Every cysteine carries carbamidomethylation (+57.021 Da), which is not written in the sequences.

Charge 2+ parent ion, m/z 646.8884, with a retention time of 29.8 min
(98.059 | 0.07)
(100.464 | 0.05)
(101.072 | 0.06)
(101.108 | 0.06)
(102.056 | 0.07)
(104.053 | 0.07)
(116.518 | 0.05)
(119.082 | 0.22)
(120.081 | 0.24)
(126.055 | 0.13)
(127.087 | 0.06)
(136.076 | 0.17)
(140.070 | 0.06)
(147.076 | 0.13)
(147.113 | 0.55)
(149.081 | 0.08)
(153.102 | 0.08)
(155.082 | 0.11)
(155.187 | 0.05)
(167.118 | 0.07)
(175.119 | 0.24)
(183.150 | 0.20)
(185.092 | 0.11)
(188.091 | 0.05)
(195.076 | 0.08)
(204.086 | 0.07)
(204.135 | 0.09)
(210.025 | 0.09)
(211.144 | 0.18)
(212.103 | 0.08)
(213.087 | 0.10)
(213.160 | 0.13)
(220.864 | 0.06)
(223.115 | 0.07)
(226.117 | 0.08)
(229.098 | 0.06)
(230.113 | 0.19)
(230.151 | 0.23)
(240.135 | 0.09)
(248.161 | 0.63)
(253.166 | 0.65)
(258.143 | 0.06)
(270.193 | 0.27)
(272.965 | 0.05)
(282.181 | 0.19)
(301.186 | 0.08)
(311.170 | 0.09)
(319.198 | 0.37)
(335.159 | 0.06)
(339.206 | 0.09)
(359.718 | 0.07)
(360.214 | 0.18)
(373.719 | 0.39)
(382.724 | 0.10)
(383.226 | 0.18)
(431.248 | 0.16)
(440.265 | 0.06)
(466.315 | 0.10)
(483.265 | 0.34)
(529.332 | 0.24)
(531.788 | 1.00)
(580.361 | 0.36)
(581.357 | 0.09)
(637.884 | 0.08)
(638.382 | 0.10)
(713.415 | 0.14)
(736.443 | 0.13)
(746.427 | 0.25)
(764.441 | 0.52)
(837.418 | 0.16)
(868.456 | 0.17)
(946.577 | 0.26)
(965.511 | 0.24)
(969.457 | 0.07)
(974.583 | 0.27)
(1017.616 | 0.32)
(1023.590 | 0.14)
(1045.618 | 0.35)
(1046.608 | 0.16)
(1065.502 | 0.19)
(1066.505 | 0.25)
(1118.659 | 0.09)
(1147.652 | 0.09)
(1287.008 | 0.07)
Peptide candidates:
  LRPVNPSPLATK [0.99]
PTMs: none; Formula: C58H101N17O16; Calculated monoisotopic mass: 1291.7612 Da; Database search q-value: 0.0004; From protein: FMR1 autosomal homolog 2 (Fxr2, A0A991EKZ2)
Interpreted peaks:
  147.113 y1+
  248.161 y2+
  319.198 y3+
  529.332 y5+
  713.415 y7+
  1023.590 y10+
  270.193 b2+
  466.315 b4+
  580.361 b5+
  339.206 b6++
  764.441 b7+
  382.724 b7++
  431.248 b8++
  974.583 b9+
  1045.618 b10+
  230.151 y2-H2O+
  301.186 y3-H2O+
  253.166 b2-NH3+
  746.427 b7-H2O+
  373.719 b7-H2O++
  736.443 a7+
  1017.616 a10+
  637.884 precursor-H2O++
  638.382 precursor-NH3++
  183.150 PL-CO internal
  185.092 PS internal
  211.144 PL internal
  212.103 NP internal
  282.181 PLA internal
  311.170 PVN internal
  383.226 PLAT internal
  101.108 Imm-K

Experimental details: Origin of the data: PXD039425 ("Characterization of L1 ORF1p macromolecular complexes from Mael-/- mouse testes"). organism=Mus musculus. The enzyme used for digestion was trypsin. The instrument in this experiment was Q Exactive; ions were fragmented by HCD.